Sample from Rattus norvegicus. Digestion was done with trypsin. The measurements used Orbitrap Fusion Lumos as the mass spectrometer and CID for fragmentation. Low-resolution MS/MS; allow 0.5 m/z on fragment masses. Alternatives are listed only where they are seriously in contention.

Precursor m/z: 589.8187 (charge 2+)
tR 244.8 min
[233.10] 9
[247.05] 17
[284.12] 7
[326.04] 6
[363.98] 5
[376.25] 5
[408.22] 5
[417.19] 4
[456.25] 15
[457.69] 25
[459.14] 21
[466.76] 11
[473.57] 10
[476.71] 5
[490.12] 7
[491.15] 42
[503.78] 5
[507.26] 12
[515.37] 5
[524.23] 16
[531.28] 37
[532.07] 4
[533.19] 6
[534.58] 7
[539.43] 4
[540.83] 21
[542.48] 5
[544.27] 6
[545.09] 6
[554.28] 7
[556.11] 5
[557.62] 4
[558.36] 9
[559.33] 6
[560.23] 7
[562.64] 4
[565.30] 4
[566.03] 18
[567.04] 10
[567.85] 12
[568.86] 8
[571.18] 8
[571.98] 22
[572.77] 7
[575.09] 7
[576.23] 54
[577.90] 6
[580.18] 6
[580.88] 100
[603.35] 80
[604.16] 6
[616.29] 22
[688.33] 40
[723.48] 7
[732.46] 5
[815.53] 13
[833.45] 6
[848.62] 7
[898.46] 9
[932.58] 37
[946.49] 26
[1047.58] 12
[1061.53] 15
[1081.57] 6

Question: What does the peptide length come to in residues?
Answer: Residues: 8.

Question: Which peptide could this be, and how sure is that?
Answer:
1. (tmt)-LLFPDMDV | high

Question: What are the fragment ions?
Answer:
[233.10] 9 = y2
[247.05] 17 = ?
[284.12] 7 = ?
[326.04] 6 = ?
[363.98] 5 = y3
[376.25] 5 = ?
[408.22] 5 = ?
[417.19] 4 = ?
[456.25] 15 = b2
[457.69] 25 = ?
[459.14] 21 = ?
[466.76] 11 = ?
[473.57] 10 = ?
[476.71] 5 = ?
[490.12] 7 = ?
[491.15] 42 = ?
[503.78] 5 = ?
[507.26] 12 = ?
[515.37] 5 = ?
[524.23] 16 = ?
[531.28] 37 = ?
[532.07] 4 = ?
[533.19] 6 = ?
[534.58] 7 = ?
[539.43] 4 = ?
[540.83] 21 = ?
[542.48] 5 = ?
[544.27] 6 = ?
[545.09] 6 = ?
[554.28] 7 = ?
[556.11] 5 = ?
[557.62] 4 = ?
[558.36] 9 = ?
[559.33] 6 = ?
[560.23] 7 = ?
[562.64] 4 = ?
[565.30] 4 = ?
[566.03] 18 = ?
[567.04] 10 = ?
[567.85] 12 = ?
[568.86] 8 = ?
[571.18] 8 = ?
[571.98] 22 = ?
[572.77] 7 = ?
[575.09] 7 = ?
[576.23] 54 = y5
[577.90] 6 = ?
[580.18] 6 = ?
[580.88] 100 = p-H2O++
[603.35] 80 = b3
[604.16] 6 = b3 isotope
[616.29] 22 = ?
[688.33] 40 = ?
[723.48] 7 = ?
[732.46] 5 = ?
[815.53] 13 = b5
[833.45] 6 = ?
[848.62] 7 = ?
[898.46] 9 = ?
[932.58] 37 = ?
[946.49] 26 = b6
[1047.58] 12 = ?
[1061.53] 15 = b7
[1081.57] 6 = ?

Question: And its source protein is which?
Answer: Complement C1q subcomponent subunit B (C1qb, P31721), residues 246 to 253.

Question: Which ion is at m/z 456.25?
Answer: m/z 456.25 is b2: the first 2 residues (LL), charge 1+.

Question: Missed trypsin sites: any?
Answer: No missed cleavages.